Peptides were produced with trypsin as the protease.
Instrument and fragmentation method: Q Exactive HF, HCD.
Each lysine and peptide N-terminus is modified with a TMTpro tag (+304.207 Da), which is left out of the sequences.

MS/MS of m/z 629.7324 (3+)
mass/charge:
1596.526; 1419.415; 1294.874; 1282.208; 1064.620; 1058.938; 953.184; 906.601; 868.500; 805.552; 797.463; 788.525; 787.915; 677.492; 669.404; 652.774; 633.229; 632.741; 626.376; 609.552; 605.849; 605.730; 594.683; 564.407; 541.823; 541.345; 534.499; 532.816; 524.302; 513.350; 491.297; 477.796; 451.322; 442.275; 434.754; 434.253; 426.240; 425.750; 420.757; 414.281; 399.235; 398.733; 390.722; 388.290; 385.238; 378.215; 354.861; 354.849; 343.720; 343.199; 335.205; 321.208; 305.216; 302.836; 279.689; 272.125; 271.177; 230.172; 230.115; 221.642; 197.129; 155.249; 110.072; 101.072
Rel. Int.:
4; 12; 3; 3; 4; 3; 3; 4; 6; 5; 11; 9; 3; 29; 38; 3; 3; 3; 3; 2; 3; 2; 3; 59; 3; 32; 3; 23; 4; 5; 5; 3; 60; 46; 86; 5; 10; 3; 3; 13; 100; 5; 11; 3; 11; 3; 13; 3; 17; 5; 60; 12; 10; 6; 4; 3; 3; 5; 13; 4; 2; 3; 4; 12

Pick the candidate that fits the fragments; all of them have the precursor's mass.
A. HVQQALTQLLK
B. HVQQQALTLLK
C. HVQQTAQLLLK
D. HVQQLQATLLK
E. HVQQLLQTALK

The answer is A.

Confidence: 0.99
Fragment ions:
imm. Q	101.072
imm. H	110.072
b1 2+	221.642
TQ internal	230.115
b2 2+	271.177
cleaved tag	305.216
b3 2+	335.205
LTQ internal	343.199
b4-NH3 2+	390.722
b4 2+	399.235
a1	414.281
b5-H2O 2+	425.750
b5-NH3 2+	426.240
b5 2+	434.754
b1	442.275
y1	451.322
b6 2+	491.297
a2	513.350
b7-H2O 2+	532.816
b2	541.345
b7 2+	541.823
y2	564.407
b8 2+	605.849
b3	669.404
y3	677.492
y4-NH3	788.525
b4	797.463
y4	805.552
b5	868.500
y5	906.601
b7-H2O	1064.620